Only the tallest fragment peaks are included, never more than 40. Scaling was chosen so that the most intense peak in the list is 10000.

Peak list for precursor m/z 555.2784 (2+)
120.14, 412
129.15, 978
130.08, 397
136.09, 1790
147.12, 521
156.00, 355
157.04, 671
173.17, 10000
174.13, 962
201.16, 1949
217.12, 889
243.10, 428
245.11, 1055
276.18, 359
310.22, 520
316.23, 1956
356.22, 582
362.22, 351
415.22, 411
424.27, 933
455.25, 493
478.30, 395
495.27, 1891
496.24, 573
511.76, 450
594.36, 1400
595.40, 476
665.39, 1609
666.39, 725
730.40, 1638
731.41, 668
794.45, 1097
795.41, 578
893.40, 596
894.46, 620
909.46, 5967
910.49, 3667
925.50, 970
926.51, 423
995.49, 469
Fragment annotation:
129.15: y1-H2O
136.09: imm(Y)
147.12: y1
173.17: a2
201.16: b2
310.22: y2
316.23: b3
424.27: y3
455.25: y8^2
478.30: y4-NH3
495.27: y4
496.24: y4 iso1
511.76: y9^2
594.36: y5
595.40: y5 iso1
665.39: y6
666.39: y6 iso1
794.45: y7
795.41: y7 iso1
909.46: y8
910.49: y8 iso1
Matches:
- SIDEAVANYK | confident
PTMs: none
Formula: C48H76N12O18
Theoretical neutral mass: 1108.5401 Da
Bond coverage: 9 of 9
Source protein: GRAM domain-containing protein (Nmar_1532, A9A4X4)
Protein positions: 97-106
Protein's organism: Nitrosopumilus maritimus
Neutral mass: 1108.542 Da
Order not shown by the fragments: none

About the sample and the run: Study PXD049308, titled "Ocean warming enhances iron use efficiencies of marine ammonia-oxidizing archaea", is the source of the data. In terms of species, the sample is from Nitrosopumilus maritimus SCM1. Conditions of this sample: strain: SCM1; material: whole cells; medium: trace metal clean medium with 1 mM ammonia. Digested with trypsin. The instrument was Orbitrap Fusion. The fragment scans are low resolution (about ±0.5 m/z).